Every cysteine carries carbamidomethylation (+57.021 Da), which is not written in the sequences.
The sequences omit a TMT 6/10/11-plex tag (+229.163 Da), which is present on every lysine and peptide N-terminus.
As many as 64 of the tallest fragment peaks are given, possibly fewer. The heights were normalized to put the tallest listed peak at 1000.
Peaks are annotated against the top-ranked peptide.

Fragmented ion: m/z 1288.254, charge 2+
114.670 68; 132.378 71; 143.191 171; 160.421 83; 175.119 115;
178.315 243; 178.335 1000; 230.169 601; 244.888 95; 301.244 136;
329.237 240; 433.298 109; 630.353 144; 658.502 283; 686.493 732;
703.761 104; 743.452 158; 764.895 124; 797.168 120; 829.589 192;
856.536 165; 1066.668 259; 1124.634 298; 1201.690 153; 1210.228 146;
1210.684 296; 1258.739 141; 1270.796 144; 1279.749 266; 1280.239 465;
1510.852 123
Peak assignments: y1 175.12, intact tag 230.17, a1 301.24, b1 329.24, a2 658.50, b2 686.49, y5 829.59, b6 1066.67, y9 1279.75
Match: VKPAPDETSFSEALLKR [90%]
Molecular formula: C108[13C]12H198N25[15N]3O33
Share of listed intensity explained: 39%
Backbone bonds with an ion: 6 of 16
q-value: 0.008
Protein: Interleukin enhancer-binding factor 2 (ILF2, Q12905)
Protein positions: 44-60
Protein's organism: Homo sapiens
Measured neutral mass: 2574.493 Da

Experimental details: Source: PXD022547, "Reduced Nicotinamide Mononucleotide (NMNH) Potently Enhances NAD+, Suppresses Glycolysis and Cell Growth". Sample source (organism): Homo sapiens. Recorded for this sample: material: cultured cells. enzyme=trypsin. Data were collected with HCD fragmentation on Orbitrap Fusion Lumos.